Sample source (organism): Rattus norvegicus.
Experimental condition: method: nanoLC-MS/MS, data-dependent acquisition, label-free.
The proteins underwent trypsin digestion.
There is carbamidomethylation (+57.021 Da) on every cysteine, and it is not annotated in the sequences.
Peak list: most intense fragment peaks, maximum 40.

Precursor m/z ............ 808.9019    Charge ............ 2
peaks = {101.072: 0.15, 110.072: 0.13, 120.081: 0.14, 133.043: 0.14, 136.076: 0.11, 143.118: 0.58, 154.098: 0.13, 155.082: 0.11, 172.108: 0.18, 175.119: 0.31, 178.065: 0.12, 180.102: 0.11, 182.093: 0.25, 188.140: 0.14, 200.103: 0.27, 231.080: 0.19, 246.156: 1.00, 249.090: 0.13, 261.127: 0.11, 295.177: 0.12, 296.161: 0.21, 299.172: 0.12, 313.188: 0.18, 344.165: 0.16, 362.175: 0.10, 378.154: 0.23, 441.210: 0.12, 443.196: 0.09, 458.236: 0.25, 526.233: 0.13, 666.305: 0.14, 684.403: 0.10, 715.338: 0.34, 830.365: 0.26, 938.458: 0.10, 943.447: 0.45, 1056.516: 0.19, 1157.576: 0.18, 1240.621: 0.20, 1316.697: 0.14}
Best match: QAIM(+15.99)TILDQEPDAR
Reliability: 0.99
Next best: n/a
Modifications: oxidation on M4
Molecular formula: C67H113N19O25S
Calculated mass: 1615.7876 Da
Mass error: +1.0 ppm
Explained intensity: 65%
Taxon: Rattus norvegicus
Precursor neutral mass: 1615.789 Da
Fragment ions:
- 175.119: y1
- 246.156: y2
- 458.236: y4
- 715.338: y6
- 830.365: y7
- 943.447: y8
- 1157.576: y10
- 200.103: b2
- 313.188: b3
- 441.210: y4-NH3
- 1240.621: y11-CH4SO
- 182.093: b2-H2O
- 295.177: b3-H2O
- 296.161: b3-NH3
- 443.196: b4-NH3
- 101.072: a1
- 172.108: a2
- 231.080: int M(+15.99)T-H2O
- 249.090: int M(+15.99)T
- 261.127: int IM(+15.99)
- 344.165: int IM(+15.99)T-H2O
- 362.175: int IM(+15.99)T